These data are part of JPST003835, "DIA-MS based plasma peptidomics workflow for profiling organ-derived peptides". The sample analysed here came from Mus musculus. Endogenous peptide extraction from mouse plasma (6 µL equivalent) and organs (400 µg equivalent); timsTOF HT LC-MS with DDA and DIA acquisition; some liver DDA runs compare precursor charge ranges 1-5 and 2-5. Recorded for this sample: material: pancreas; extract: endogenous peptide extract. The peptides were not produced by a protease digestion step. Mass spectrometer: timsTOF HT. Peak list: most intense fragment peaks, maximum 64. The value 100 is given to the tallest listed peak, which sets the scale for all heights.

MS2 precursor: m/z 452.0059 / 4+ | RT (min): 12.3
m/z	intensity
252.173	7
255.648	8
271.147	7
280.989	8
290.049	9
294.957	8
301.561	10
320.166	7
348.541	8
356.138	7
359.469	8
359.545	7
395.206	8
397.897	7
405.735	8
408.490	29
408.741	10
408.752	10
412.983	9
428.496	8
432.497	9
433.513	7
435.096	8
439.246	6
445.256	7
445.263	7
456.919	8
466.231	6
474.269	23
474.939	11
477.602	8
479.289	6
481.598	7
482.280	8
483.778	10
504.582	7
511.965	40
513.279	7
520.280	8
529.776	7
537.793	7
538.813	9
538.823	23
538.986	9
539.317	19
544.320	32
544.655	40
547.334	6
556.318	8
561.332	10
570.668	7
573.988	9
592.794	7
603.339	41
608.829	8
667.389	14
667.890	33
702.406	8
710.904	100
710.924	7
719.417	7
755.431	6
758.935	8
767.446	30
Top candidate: SSPLSKELRQKYNVR [very strong, 99%]
Modifications: none
Formula: C78H133N25O24
Theoretical neutral mass: 1803.9955 Da
Intensity explained: 50%
Bond coverage: 7 of 14
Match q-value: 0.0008
Precursor neutral mass: 1803.994 Da
Stretches of unproven order: R9-R15
Explained peaks: 359.545 -> y8^3, 408.490 -> y13^4, 408.741 -> y13^4 M+1, 445.263 -> y10^3, 474.269 -> y11^3, 482.280 -> y7^2, 511.965 -> y12^3, 538.823 -> y8^2, 544.320 -> y13^3, 544.655 -> y13^3 M+1, 603.339 -> y9^2, 667.389 -> y10^2, 710.904 -> y11^2, 758.935 -> y12-NH3^2, 767.446 -> y12^2